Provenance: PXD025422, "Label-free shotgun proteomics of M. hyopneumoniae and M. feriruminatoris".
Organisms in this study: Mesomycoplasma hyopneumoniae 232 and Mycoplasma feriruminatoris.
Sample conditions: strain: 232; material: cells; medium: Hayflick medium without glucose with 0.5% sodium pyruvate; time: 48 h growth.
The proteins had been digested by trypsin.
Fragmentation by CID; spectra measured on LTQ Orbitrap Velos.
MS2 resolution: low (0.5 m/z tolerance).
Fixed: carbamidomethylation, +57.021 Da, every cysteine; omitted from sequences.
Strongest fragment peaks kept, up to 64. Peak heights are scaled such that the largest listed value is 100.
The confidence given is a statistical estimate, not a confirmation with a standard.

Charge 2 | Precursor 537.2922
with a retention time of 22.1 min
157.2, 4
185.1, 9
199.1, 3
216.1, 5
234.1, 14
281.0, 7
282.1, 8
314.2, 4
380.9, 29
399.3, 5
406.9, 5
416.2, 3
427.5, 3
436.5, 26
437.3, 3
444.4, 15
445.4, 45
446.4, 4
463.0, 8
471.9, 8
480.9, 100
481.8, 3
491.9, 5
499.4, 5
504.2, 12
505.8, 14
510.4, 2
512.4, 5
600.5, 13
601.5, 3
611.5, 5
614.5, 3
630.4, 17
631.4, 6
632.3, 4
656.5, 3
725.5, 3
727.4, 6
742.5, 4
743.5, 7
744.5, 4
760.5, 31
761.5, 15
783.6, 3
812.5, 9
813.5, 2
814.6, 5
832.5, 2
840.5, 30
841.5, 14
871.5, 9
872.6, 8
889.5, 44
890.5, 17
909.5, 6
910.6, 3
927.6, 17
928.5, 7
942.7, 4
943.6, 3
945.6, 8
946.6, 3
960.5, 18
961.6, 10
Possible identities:
#1 IAECRPISK	very high, 99%
Mods: only the fixed ones
Formula: C45H80N14O14S
Explained intensity: 77%
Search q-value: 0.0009
Protein: Small ribosomal subunit protein uS17 (rpsQ, Q601K5)
Location: 74-82
Precursor neutral mass: 1072.570 Da
Fragment annotation:
157.2, 4 = a2
185.1, 9 = b2
199.1, 3 = n/a
216.1, 5 = n/a
234.1, 14 = y2
281.0, 7 = n/a
282.1, 8 = n/a
314.2, 4 = b3
380.9, 29 = y6^2+
399.3, 5 = n/a
406.9, 5 = n/a
416.2, 3 = n/a
427.5, 3 = n/a
436.5, 26 = y7-H2O^2+
437.3, 3 = n/a
444.4, 15 = y4
445.4, 45 = y7^2+
446.4, 4 = n/a
463.0, 8 = n/a
471.9, 8 = y8-H2O^2+
480.9, 100 = y8^2+
481.8, 3 = n/a
491.9, 5 = n/a
499.4, 5 = n/a
504.2, 12 = n/a
505.8, 14 = n/a
510.4, 2 = n/a
512.4, 5 = n/a
600.5, 13 = y5
601.5, 3 = y5 isotope
611.5, 5 = n/a
614.5, 3 = n/a
630.4, 17 = b5
631.4, 6 = b5 isotope
632.3, 4 = n/a
656.5, 3 = n/a
725.5, 3 = n/a
727.4, 6 = b6
742.5, 4 = y6-H2O
743.5, 7 = y6-NH3
744.5, 4 = y6-NH3 isotope
760.5, 31 = y6
761.5, 15 = y6 isotope
783.6, 3 = n/a
812.5, 9 = a7
813.5, 2 = n/a
814.6, 5 = n/a
832.5, 2 = n/a
840.5, 30 = b7
841.5, 14 = b7 isotope
871.5, 9 = y7-H2O
872.6, 8 = n/a
889.5, 44 = y7
890.5, 17 = y7 isotope
909.5, 6 = b8-H2O
910.6, 3 = n/a
927.6, 17 = b8
928.5, 7 = b8 isotope
942.7, 4 = n/a
943.6, 3 = n/a
945.6, 8 = n/a
946.6, 3 = n/a
960.5, 18 = y8
961.6, 10 = y8 isotope